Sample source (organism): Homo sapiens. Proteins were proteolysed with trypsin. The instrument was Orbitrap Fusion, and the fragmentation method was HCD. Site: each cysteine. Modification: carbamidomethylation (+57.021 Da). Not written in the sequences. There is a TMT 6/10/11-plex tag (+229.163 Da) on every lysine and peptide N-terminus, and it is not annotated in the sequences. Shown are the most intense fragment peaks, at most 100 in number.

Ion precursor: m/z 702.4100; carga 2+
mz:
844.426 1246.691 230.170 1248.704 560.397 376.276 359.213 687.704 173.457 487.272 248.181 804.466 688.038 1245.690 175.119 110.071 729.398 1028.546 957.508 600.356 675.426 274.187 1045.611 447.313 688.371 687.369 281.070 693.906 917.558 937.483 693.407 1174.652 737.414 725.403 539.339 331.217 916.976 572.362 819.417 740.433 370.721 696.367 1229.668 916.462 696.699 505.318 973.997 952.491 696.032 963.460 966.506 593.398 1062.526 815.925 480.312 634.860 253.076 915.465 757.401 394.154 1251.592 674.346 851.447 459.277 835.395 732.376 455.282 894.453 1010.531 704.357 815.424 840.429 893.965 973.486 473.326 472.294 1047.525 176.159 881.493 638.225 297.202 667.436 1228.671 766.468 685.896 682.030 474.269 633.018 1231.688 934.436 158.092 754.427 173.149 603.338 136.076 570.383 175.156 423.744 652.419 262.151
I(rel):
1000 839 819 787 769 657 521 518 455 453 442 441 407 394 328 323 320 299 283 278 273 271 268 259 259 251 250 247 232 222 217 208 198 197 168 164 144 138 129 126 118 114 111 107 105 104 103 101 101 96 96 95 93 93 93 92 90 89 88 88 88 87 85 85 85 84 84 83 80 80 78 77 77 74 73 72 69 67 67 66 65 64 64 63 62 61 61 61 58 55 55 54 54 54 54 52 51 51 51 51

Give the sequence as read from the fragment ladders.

In neutral form, the 2+ precursor at m/z 702.4100 has a mass of 1402.805 Da.

Reading the y ions from the C-terminus, with water plus a proton (19.018) as the start:
y1 376.276: +357.258 = K(+229.16)
y2 447.313: +71.037 = A
y3 560.397: +113.084 = L/I
y4 675.426: +115.029 = D
y5 804.466: +129.040 = E
y6 917.558: +113.092 = L/I
y7 1045.611: +128.053 = Q
Spacing between the final y ion and MH+: 358.20 = E with the terminal +229.16

Series: b; read from: N-terminus; start: a proton (1.007):
b1 359.213: +358.206 = E with the terminal +229.16
b2 487.272: +128.059 = Q
b3 600.356: +113.084 = L/I
b4 729.398: +129.042 = E
b5 844.426: +115.028 = D
b6 957.508: +113.082 = L/I
b7 1028.546: +71.038 = A
Remaining mass between the last b ion and MH+ - H2O: 357.26 = K(+229.16)

The matching sequence is EQIEDLAK, which has a calculated mass of 1402.807 Da. The masses do not tell L from I, so that choice is not read from the ladders.

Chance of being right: 99%
Peak identities: 230.170: intact tag, 331.217: a1, 359.213: b1, 376.276: y1, 447.313: y2, 459.277: y6(2+), 487.272: b2, 560.397: y3, 572.362: a3, 600.356: b3, 675.426: y4, 693.407: precursor-H2O(2+), 693.906: precursor-H2O(2+)+i, 729.398: b4, 804.466: y5, 844.426: b5, 917.558: y6, 957.508: b6, 1010.531: b7-H2O, 1028.546: b7, 1045.611: y7
Another precursor seems to contribute: ELMESPISDR, 2+, precursor 703.36. Ions: 175.119: y1, 472.294: b2, 603.338: b3, 674.346: y6, 732.376: b4, 819.417: b5, 916.462: b6, 934.436: y8